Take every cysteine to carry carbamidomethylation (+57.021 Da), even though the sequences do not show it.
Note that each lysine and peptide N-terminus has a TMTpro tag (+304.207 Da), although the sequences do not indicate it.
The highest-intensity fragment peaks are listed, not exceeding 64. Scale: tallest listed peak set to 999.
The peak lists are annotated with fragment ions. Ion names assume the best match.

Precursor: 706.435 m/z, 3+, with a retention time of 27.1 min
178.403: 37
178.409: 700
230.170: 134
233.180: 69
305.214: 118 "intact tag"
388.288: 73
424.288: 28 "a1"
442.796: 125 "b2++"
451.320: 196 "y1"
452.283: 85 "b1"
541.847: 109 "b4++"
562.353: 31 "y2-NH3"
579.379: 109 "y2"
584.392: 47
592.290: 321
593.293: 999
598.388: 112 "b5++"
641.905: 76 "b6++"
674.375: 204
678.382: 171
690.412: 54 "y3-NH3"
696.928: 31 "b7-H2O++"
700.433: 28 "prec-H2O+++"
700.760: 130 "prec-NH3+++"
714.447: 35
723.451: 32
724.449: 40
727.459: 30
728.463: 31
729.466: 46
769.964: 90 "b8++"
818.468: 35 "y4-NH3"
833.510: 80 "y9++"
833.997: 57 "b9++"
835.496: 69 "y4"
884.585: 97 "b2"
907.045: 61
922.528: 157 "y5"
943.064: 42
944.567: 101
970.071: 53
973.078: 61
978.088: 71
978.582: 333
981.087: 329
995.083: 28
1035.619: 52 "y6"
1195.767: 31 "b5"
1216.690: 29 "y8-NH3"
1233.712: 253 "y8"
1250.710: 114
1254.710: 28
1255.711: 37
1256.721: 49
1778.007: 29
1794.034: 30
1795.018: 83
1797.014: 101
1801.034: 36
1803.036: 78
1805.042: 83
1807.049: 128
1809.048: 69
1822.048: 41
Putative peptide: FKPTLSQQQK (0.99)
Mods: only the fixed ones; Chemical formula: C78[13C]21H164N18[15N]6O25; Calculated mass: 2116.2826 Da; Matched intensity: 31%; Measured neutral mass: 2116.283 Da; Order taken from the database: P3-T4

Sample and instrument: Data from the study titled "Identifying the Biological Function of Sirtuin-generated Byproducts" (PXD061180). Species: Homo sapiens. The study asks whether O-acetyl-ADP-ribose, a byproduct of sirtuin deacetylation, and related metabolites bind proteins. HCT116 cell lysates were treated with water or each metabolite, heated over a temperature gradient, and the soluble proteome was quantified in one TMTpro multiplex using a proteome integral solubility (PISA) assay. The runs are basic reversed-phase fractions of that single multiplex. Sample details: strain: HCT116; material: cell lysate; extract: soluble fraction after 48-58 °C heat gradient; multiplexed treatments: water control, O-acetyl-ADP-ribose, ADP-ribose, nicotinamide, NAD, AMP (1 mM each). The sample was digested using trypsin. MS instrument: Orbitrap Fusion Lumos | fragmentation: HCD.